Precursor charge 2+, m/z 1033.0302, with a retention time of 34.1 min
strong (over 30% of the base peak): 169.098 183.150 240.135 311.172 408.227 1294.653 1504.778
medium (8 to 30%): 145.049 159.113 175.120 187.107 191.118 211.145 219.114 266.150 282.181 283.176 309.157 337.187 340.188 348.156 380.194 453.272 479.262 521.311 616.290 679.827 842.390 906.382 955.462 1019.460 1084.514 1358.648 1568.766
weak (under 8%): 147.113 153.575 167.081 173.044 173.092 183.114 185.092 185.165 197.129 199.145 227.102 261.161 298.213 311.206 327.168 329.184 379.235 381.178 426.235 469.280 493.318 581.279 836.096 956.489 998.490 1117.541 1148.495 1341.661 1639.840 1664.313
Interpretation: SVPAAAPIPIELPEGM[+15.9949]WDR - 0.90
Calculated mass: 2064.0350 Da | Intensity explained: 67% | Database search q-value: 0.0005 | Source protein: DUF2934 domain-containing protein (NITMOv2_3827, A0A0K2GGZ9) | Residues the ladder does not order: S1-V2, P3-A5, P7-I8, P9-I10, P13-D18
Fragment annotation:
y1	175.120
y7	906.382
y8	1019.460
y9	1148.495
y11	1358.648
y11++	679.827
y13	1568.766
y14	1639.840
b2	187.107
b5	426.235
y8-CH4SO	955.462
y9-CH4SO	1084.514
y11-CH4SO	1294.653
y13-CH4SO	1504.778
b2-H2O	169.098
b3-H2O	266.150
b4-H2O	337.187
b5-H2O	408.227
b6-H2O	479.262
a2	159.113
internal PAA	240.135
internal API	282.181
internal PAAA	311.172
internal PIE	340.188
internal APIP	379.235
internal IPIE	453.272
internal PAAAPI	521.311

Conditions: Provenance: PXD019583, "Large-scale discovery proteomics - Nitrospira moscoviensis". Biological source: Nitrospira moscoviensis. Recorded for this sample: strain: M-1; genome: NZ_CP011801.1; material: cells; medium: NOB mineral salts medium with nitrite; setting: membrane bioreactor, steady state; extract: membrane protein fraction (DDM solubilised). Cleavage enzyme: trypsin. Which instrument? Q Exactive.